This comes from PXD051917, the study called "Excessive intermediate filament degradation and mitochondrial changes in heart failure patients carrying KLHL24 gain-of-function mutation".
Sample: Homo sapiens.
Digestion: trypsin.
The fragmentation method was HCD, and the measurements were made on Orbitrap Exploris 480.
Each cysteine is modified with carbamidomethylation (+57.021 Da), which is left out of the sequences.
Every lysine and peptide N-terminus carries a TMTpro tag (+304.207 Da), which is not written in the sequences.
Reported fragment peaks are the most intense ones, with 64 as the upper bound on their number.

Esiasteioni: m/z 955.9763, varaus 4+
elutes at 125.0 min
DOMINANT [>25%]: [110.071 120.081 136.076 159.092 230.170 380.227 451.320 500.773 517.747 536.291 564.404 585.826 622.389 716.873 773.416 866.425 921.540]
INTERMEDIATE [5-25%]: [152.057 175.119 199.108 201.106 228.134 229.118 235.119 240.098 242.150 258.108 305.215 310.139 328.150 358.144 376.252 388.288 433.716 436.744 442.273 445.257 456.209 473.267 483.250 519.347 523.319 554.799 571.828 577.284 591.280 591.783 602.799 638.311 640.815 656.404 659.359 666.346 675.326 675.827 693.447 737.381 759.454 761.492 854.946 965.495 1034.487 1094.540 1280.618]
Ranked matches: {"HGFESGDFVSFSEVQGMVELNGNQPMEIK": "90%"}
Modified residues: only the fixed ones; Calculated mass: 3819.8733 Da; Organism: Homo sapiens; Measured neutral mass: 3819.876 Da; Stretches of unproven order: G2-D7, S10-Q24, P25-M26
Fragment ions:
451.320	y1
517.747	b7^2
110.071	imm(H)
921.540	y5
564.404	y2
120.081	imm(F)
591.783	b8^2 13C
591.280	b8^2
675.827	b10-18^2 13C
305.215	intact tag
693.447	y3
442.273	b1
675.326	b10-18^2
640.815	b9^2
1034.487	b7
358.144	PME internal
1280.618	b9